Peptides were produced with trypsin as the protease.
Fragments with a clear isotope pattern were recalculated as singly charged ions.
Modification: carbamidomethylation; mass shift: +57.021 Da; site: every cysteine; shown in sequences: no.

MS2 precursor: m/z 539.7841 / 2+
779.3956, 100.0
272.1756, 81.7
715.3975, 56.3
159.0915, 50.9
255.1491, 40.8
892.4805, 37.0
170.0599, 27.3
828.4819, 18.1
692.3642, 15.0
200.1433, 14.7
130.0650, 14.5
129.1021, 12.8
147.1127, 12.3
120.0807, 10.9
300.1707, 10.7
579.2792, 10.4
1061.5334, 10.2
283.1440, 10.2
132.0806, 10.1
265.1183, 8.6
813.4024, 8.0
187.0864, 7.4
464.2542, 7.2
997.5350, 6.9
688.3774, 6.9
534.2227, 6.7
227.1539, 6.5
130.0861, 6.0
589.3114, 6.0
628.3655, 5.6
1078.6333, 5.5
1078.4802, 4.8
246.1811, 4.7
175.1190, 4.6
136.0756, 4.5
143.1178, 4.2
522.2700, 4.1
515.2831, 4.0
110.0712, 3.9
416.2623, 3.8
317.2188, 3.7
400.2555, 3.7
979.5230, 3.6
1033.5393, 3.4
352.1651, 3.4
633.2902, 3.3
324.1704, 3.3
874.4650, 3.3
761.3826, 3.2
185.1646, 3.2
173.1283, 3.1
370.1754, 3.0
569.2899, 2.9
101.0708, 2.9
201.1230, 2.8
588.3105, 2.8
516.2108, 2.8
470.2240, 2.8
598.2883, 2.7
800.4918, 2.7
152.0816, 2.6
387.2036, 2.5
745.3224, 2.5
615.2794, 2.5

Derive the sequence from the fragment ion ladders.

The precursor appears at m/z 539.7841 with charge 2+; its neutral mass is 1077.554 Da.

y series, C-terminal end first, starting from the mass of water plus a proton (19.018):
y1 147.1127: +128.0949 = K
y2 246.1811: +99.0684 = V
y3 317.2188: +71.0377 = A
y4 464.2542: +147.0354 = M(+15.99)
y5 579.2792: +115.0250 = D
y6 692.3642: +113.0850 = L/I
y7 779.3956: +87.0314 = S
y8 892.4805: +113.0849 = L/I
Last y -> MH+ (whole peptide): 186.08 = W

Here is the b series, read from the N-terminus and starting from a proton (1.007):
b2 300.1707: +299.1634 = tentatively L/I + W, order unknown
b3 387.2036: +87.0329 = S

WLSLDM[Oxidation]AVK is the matched peptide, and its calculated mass is 1077.553 Da. Telling L from I takes more than these masses.

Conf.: confident
Peaks accounted for: 147.1127 (y1+); 246.1811 (y2+); 317.2188 (y3+); 464.2542 (y4+); 579.2792 (y5+); 692.3642 (y6+); 779.3956 (y7+); 892.4805 (y8+); 300.1707 (b2+); 387.2036 (b3+); 129.1021 (y1-H2O+); 130.0861 (y1-NH3+); 400.2555 (y4-CH4SO+); 515.2831 (y5-CH4SO+); 628.3655 (y6-CH4SO+); 715.3975 (y7-CH4SO+); 761.3826 (y7-H2O+); 828.4819 (y8-CH4SO+); 874.4650 (y8-H2O+); 272.1756 (a2+); 173.1283 (internal-LS-CO); 201.1230 (internal-LS); 159.0915 (imm W)